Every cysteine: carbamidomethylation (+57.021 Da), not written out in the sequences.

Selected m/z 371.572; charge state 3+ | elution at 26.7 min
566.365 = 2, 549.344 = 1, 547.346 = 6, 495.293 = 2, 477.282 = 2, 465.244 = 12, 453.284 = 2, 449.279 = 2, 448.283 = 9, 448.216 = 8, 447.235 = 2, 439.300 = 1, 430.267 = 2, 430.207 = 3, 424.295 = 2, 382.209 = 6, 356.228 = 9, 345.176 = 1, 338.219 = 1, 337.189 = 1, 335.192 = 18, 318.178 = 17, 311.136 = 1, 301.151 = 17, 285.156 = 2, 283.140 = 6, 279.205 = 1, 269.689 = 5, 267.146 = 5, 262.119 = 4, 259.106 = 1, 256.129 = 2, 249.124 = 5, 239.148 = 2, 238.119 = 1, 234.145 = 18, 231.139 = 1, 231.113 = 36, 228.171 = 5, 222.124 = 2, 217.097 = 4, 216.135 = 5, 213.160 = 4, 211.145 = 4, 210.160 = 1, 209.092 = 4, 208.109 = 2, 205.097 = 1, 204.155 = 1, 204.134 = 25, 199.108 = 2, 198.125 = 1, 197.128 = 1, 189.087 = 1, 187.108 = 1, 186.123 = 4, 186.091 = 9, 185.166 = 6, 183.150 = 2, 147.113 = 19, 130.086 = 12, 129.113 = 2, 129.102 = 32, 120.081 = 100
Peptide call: VKQPLVITSK (prob. 99%)
Molecular formula: C51H93N13O14
Neutral mass: 1111.694 Da
Explained peaks: y1-H2O 129.102; y1 147.113; y2 234.145; y3 335.192; y1-NH3 130.086; b3 356.228; y4 448.283; y5 547.346; y2-H2O 216.135; b2 228.171; b2-NH3 211.145; b4 453.284; b5 566.365; y4-H2O 430.267; b2-H2O 210.160; b3-H2O 338.219; b5-NH3 549.344

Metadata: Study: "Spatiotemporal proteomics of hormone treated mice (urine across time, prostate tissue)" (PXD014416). Taxonomy: Mus musculus. The sample: material: prostate; treatment: untreated; time: 8 weeks. Peptides were generated by digestion with trypsin. Tandem mass spectra were obtained on Q Exactive by means of HCD fragmentation.